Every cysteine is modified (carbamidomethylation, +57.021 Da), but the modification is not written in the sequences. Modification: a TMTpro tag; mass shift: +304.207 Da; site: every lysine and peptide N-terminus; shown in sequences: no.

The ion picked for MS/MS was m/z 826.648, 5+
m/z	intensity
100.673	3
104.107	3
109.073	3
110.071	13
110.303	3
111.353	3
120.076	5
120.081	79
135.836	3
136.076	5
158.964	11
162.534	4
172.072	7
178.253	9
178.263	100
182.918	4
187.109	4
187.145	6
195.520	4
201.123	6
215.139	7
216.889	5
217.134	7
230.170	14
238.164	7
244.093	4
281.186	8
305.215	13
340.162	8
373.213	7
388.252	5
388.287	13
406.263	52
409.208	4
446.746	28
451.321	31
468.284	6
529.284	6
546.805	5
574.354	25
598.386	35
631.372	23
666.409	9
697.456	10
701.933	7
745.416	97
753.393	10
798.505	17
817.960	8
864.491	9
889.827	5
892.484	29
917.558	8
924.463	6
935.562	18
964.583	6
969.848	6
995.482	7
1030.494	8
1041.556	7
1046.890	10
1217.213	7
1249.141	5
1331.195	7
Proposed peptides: {"TPAGNFVTLEEGKGDLEEYGHDLLHTVFK": "90%"}
Calculated mass: 4128.1989 Da | Residues the ladder does not order: P2-A3, T8-L24
Ions assigned:
immonium H 110.071
immonium F 120.081
immonium Y 136.076
int GN 172.072
int TL-CO 187.145
int VT 201.123
int TL 215.139
cleaved tag 305.215
int PAGN 340.162
b1 406.263
y1 451.321
y5 2+ 468.284
b3 574.354
y2 598.386
b4 631.372
y3 697.456
b5 745.416
y4 798.505
a6 864.491
b6 892.484
y5-H2O 917.558
y5 935.562
y22 3+ 1046.890

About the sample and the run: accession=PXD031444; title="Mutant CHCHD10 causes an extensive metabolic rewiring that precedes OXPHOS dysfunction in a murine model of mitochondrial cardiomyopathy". The sample originates from Mus musculus. Sample details: material: heart. Digestion protease: trypsin. Mass spectrometer: Orbitrap Fusion Lumos. Fragmentation method: HCD.